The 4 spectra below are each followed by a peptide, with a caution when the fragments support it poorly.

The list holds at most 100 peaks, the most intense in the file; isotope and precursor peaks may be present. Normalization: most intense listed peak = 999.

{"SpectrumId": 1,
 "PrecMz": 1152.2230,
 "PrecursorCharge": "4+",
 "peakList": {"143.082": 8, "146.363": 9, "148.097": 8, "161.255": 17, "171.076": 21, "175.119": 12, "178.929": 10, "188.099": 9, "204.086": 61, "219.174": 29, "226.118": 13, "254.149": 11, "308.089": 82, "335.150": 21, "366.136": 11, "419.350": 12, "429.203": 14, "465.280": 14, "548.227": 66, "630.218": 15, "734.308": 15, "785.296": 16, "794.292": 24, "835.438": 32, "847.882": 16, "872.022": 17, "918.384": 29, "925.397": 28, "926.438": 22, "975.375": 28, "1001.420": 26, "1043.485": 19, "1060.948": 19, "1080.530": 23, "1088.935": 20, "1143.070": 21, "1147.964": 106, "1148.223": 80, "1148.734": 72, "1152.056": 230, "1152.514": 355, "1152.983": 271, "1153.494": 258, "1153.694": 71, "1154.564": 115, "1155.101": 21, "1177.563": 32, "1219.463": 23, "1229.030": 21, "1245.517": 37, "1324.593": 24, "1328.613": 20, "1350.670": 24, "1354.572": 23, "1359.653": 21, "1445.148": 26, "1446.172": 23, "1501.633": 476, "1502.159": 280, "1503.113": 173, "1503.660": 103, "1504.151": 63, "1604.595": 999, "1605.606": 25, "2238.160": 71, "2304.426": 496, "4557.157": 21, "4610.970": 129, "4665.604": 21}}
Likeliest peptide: C[Pyro-carbamidomethyl]LPGHWGLSHDLLGC[Carbamidomethyl]RPC[Carbamidomethyl]DC[Carbamidomethyl]DVGGALDPQC[Carbamidomethyl]DEGTGQC[Carbamidomethyl]HC[Carbamidomethyl]R, probability 35%
Annotation: {"175.119": "y1", "335.150": "y2", "918.384": "y7", "975.375": "y8", "1219.463": "y10", "1604.595": "y13", "548.227": "b5", "734.308": "b6", "1245.517": "b21++", "925.397": "b25+++", "1501.633": "b27++", "1001.420": "b27+++", "794.292": "y13-NH3++", "1147.964": "prec-NH3++++", "226.118": "PQ internal", "630.218": "PQC[Carbamidomethyl]DE internal", "1148.223": "prec-NH3++++ iso1", "1605.606": "y13 iso1"}

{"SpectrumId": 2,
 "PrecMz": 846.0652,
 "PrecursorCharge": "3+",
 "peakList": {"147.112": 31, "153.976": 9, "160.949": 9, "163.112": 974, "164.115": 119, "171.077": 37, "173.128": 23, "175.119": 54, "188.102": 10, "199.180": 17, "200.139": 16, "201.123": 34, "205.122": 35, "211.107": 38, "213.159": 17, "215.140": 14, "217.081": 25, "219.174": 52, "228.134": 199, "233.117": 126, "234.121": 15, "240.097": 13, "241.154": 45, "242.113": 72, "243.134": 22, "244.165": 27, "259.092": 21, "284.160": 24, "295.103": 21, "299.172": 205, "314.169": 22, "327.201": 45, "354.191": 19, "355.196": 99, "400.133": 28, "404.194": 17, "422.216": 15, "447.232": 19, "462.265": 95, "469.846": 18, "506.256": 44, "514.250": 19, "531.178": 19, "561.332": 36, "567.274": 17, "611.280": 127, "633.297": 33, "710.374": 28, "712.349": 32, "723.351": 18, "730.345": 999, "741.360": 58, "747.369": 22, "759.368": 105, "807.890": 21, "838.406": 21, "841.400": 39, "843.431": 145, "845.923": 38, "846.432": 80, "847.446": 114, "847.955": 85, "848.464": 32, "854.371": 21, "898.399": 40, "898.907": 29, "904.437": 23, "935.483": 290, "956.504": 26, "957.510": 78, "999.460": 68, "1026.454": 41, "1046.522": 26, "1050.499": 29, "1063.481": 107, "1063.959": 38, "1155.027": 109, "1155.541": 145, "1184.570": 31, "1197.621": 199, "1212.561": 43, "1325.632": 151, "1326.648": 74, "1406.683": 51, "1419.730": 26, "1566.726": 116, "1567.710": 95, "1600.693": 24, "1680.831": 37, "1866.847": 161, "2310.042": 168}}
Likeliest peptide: VQALEEANN[Deamidated]DLENKIQDWYDK, probability 40%; VQALEEANNDLEN[Deamidated]KIQDWYDK, probability 35%; VQALEEAN[Deamidated]NDLENKIQDWYDK, probability 10%
Protein: Keratin, type I cytoskeletal 9 (KRT9, P35527)
Organism: Homo sapiens
Annotation (best match): {"147.112": "y1", "611.280": "y4", "854.371": "y6", "1566.726": "y12", "841.400": "y13++", "898.399": "y14++", "1866.847": "y15", "1155.027": "y19++", "228.134": "b2", "299.172": "b3", "211.107": "b2-NH3", "838.406": "b8-NH3", "200.139": "a2", "898.907": "y14++ iso1"}

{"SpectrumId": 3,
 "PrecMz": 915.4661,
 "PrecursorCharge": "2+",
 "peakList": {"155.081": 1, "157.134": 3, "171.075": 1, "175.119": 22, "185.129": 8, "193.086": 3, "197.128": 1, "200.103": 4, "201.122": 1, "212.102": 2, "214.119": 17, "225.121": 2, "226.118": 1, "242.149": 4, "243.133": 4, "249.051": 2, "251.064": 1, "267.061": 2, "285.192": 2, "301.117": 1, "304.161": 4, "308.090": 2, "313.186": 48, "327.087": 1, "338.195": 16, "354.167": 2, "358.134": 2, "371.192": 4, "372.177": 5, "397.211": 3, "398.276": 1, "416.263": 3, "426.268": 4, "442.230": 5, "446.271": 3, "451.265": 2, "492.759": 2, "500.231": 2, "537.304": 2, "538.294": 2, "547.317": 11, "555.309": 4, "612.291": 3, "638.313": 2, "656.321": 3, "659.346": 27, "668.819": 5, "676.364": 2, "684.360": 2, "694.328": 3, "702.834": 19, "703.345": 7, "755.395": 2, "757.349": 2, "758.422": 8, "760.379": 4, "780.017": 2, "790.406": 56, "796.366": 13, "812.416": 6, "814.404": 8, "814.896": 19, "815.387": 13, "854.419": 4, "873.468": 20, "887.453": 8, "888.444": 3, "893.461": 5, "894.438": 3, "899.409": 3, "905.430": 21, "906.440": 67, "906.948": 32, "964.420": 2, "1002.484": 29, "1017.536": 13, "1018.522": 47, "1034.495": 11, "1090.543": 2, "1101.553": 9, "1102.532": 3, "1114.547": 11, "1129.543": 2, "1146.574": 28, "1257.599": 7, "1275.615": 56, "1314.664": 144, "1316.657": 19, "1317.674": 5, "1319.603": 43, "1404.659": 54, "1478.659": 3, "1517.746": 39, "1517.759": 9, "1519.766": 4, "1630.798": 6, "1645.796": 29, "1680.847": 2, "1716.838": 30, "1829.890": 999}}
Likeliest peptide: IAQLEEQLDNETK[Methyl]ER, probability 65%; IAQLEEQLDNETKE[Methyl]R, probability 20%
Protein: Myosin-9 (MYH9, P35579)
Organism: Homo sapiens
Annotation (best match): {"175.119": "y1", "304.161": "y2", "446.271": "y3", "547.317": "y4", "676.364": "y5", "790.406": "y6", "905.430": "y7", "1018.522": "y8", "1146.574": "y9", "1275.615": "y10", "638.313": "y10++", "1404.659": "y11", "702.834": "y11++", "1517.746": "y12", "1645.796": "y13", "1716.838": "y14", "185.129": "b2", "313.186": "b3", "426.268": "b4", "555.309": "b5", "684.360": "b6", "812.416": "b7", "1129.543": "y9-NH3", "1257.599": "y10-H2O", "814.404": "y13-H2O++", "814.896": "y13-NH3++", "537.304": "b5-H2O", "157.134": "a2", "285.192": "a3", "398.276": "a4", "354.167": "LEE-H2O internal", "371.192": "QLE internal", "372.177": "LEE internal", "442.230": "AQLE internal", "500.231": "QLEE internal"}

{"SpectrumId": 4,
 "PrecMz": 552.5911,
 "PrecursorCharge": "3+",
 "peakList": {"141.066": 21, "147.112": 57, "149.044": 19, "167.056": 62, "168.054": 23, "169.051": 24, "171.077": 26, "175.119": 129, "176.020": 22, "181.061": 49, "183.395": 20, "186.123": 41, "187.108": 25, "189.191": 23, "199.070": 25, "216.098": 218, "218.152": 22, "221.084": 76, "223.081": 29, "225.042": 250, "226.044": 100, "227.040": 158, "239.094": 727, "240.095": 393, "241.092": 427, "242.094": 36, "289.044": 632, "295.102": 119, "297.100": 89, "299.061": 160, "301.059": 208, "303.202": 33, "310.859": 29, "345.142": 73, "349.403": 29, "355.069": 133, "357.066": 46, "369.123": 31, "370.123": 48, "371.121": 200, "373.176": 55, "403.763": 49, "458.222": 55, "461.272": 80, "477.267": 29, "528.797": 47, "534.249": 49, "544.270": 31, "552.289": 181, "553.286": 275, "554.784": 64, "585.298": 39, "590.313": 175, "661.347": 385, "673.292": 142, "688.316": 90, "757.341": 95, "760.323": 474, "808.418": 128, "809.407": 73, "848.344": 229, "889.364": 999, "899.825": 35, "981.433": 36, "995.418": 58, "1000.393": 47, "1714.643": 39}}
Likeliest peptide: no reliable match

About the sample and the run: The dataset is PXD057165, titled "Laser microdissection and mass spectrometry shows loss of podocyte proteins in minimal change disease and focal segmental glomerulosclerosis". Species sampled: Homo sapiens. The protease used was trypsin. Instrument of acquisition: Q Exactive.